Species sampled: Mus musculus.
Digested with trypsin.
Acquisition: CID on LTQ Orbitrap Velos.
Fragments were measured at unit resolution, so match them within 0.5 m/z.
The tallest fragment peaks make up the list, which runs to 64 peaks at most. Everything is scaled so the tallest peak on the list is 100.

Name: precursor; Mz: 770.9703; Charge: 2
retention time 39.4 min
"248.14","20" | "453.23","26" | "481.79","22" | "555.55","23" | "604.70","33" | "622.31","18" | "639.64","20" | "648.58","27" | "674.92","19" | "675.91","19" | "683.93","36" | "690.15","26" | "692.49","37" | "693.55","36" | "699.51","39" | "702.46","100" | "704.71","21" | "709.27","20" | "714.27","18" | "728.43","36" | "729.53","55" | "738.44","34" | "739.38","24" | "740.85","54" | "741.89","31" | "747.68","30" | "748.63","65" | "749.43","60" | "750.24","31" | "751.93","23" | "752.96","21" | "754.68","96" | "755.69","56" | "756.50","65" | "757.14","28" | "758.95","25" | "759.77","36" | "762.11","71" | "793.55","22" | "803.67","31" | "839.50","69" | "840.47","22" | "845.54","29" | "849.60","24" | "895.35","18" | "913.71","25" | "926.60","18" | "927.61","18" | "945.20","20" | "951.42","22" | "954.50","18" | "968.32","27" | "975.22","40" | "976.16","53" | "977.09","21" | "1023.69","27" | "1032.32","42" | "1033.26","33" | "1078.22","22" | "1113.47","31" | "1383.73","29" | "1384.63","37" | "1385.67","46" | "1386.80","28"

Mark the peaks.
{"y6": 692.49, "y7": 839.50, "y8": 954.50, "b2": 702.46, "b3": 849.60, "b4++": 481.79, "b5++": 555.55, "b7++": 648.58, "b8++": 683.93, "precursor-H2O++": 762.11, "y7 iso1": 840.47}

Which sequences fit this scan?
* (tmt)-K(tmt)DFIFVSAR - confident